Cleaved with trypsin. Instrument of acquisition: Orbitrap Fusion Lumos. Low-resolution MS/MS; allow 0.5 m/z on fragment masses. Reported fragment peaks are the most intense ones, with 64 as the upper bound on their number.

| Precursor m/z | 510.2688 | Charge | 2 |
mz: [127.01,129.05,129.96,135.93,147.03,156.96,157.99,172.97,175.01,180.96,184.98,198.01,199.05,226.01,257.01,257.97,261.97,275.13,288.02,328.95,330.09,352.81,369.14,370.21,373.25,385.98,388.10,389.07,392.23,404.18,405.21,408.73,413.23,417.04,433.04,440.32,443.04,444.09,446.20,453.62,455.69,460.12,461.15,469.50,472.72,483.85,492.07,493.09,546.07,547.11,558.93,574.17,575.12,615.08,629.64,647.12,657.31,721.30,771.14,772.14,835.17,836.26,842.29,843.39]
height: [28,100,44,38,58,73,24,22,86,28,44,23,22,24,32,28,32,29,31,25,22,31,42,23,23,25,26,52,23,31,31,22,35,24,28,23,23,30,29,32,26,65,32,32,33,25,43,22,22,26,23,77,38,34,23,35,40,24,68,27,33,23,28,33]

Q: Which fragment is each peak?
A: 175.01 is y1 +R, 288.02 is y2 +I, 389.07 is y3 +T, 460.12 is y4 +A, 574.17 is y5 +N, 721.30 is y6 +M(+15.99), 835.17 is y7 +N, 453.62 is y8++ +A, 184.98 is b2 +LA, 446.20 is b4 +NM(+15.99), 156.96 is a2, 575.12 is y5 iso1, 836.26 is y7 iso1

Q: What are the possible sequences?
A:
  LANM(+15.99)NATIR [99%]

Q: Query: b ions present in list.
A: b2 and b4.

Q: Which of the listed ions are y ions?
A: y1, y2, y3, y4, y5, y6, y7 and y8.